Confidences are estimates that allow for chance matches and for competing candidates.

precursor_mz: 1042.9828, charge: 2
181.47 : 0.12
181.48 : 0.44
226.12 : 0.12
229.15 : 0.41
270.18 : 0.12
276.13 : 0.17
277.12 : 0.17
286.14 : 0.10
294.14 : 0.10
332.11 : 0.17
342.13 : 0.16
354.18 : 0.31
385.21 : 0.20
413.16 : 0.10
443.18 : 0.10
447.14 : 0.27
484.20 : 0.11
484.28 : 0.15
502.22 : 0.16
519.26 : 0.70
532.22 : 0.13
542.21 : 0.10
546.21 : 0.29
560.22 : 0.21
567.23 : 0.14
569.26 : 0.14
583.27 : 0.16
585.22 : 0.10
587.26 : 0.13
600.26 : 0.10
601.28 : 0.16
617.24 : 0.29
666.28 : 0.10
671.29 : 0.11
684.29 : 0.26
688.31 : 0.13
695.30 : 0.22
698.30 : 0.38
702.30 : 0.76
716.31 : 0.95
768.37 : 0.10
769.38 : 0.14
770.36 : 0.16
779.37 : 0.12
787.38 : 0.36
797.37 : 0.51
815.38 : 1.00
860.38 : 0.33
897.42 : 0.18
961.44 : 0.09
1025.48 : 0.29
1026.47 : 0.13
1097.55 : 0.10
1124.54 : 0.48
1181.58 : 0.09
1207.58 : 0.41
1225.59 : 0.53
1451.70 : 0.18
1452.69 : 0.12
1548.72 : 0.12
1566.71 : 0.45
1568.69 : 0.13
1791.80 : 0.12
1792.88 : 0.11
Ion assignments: 294.14 (y2 +QF) | 519.26 (y5 +PGA) | 860.38 (y8 +PED) | 961.44 (y9 +T) | 768.37 (b7) | 897.42 (b8 +E) | 1025.48 (b9 +Q) | 1124.54 (b10 +V) | 1225.59 (b11 +T) | 1451.70 (b13 +PE) | 1566.71 (b14 +D) | 1791.80 (b17 +PGA) | 276.13 (y2-H2O) | 277.12 (y2-NH3) | 502.22 (y5-NH3) | 1207.58 (b11-H2O) | 1548.72 (b14-H2O) | 226.12 (internal-PGA) | 342.13 (internal-PED) | 354.18 (internal-PGAQ)
Leading candidate: GLTMLDHEQVTPEDPGAQF
Confidence: 90%
PTMs: none
Chemical formula: C90H137N23O32S
Calculated monoisotopic mass: 2083.9521 Da
Cleavages seen: 8 of 18
Precursor neutral mass: 2083.951 Da

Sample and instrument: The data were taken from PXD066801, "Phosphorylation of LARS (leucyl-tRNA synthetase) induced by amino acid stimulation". Sampled organism(s): Homo sapiens. The study asks which post-translational modifications leucyl-tRNA synthetase (LARS) acquires when cells are stimulated with amino acids, linked to its lysosomal, mTORC1-activating role. FLAG-tagged LARS expressed in HEK293T cells was affinity-purified after 24 h amino acid starvation or after 1 h amino acid restimulation, and the LARS gel band was analysed for phosphorylation. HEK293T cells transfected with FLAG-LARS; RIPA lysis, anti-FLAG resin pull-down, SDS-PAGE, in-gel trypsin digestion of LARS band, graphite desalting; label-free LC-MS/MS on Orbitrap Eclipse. Experimental condition: strain: HEK293T; material: cells; genotype: overexpression of FLAG-tagged LARS; extract: anti-FLAG affinity purification, in-gel digest of LARS band. Cleaved with trypsin. Measurements were performed with Orbitrap Eclipse as the instrument.